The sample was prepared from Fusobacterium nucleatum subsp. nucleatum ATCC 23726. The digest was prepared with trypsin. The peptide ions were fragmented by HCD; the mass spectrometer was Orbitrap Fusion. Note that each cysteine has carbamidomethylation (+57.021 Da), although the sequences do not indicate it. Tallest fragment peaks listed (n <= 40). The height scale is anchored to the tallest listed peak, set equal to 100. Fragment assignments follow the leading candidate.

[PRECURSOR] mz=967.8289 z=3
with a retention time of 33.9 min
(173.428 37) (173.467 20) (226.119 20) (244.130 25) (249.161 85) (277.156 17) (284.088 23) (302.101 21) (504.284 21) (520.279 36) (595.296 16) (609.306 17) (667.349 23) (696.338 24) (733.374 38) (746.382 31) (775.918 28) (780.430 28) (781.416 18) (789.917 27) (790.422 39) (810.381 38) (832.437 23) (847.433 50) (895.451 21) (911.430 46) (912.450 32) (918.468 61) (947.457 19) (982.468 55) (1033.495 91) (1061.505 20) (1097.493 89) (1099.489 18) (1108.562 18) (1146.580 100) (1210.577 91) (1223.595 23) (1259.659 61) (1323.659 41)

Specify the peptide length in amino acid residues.
It has 25 residues.

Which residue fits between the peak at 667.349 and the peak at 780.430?
The two peaks differ by 113.081; this matches leucine or isoleucine (L/I), residue mass 113.084.

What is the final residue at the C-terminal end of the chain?
Arginine [R].

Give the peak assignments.
244.130	KD internal
249.161	a2
277.156	b2
504.284	IKDF internal
520.279	b4
609.306	y5
667.349	b5
696.338	y6
733.374	b12^2
746.382	y7-CH4SO
780.430	b6
789.917	b13^2
790.422	b13^2+i
810.381	y7
847.433	y8-CH4SO
895.451	b7
911.430	y8
918.468	y9-CH4SO
982.468	y9
1033.495	y10-CH4SO
1097.493	y10
1108.562	b9
1146.580	y11-CH4SO
1210.577	y11
1223.595	b10
1259.659	y12-CH4SO
1323.659	y12

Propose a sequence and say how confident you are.
YIKDFIDNVDKNIIIDATNSSSM[+15.9949]LR
Conf.: 99%

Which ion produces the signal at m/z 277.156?
It is b2 at m/z 277.156: the first 2 residues (YI), charge 1+.